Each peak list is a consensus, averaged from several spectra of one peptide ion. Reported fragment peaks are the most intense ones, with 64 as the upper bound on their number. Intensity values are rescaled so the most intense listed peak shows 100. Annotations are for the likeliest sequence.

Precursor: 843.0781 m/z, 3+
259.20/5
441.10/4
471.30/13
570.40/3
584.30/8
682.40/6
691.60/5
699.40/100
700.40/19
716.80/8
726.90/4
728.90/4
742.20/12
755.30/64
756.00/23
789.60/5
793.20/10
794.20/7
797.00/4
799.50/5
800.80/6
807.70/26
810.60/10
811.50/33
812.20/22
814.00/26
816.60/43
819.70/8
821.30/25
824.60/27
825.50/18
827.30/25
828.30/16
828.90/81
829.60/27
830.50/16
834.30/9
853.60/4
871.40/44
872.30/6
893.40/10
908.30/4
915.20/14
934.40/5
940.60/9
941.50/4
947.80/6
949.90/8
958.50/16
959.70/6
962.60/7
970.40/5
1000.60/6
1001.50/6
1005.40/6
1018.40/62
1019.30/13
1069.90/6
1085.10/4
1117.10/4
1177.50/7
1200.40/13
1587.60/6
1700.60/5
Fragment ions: 699.40 is y6 | 827.30 is y7 | 940.60 is y8 | 755.30 is y13++ | 828.90 is y14++ | 893.40 is y15++ | 949.90 is y16++ | 742.20 is b6 | 871.40 is b7 | 1018.40 is b8 | 1587.60 is b13 | 1700.60 is b14 | 915.20 is b15++ | 1085.10 is b18++ | 584.30 is y5-H2O | 682.40 is y6-NH3 | 1005.40 is y17-H2O++ | 700.40 is y6 iso1 | 828.30 is y7 iso1 | 872.30 is b7 iso1 | 941.50 is y8 iso1 | 1019.30 is b8 iso1
Likeliest peptide: ELQEELEFPDEVELQPNELAR
Reliability: probable
Alternative assignments: none in contention
Chemical formula: C110H171N27O41
Calculated monoisotopic mass: 2526.2126 Da
Cleavages seen: 8 of 20
From protein: Ribosome biogenesis protein tsr1 (tsr1, O13956)
Protein positions: 467-487
Organism: Schizosaccharomyces pombe
Residues whose order the peaks leave open: E1-E5, P9-E13, P16-E18, L19-R21

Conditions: The specimen is from Schizosaccharomyces pombe. Method used for fragmentation: CID. Expect fragment mass errors of up to 0.5 m/z.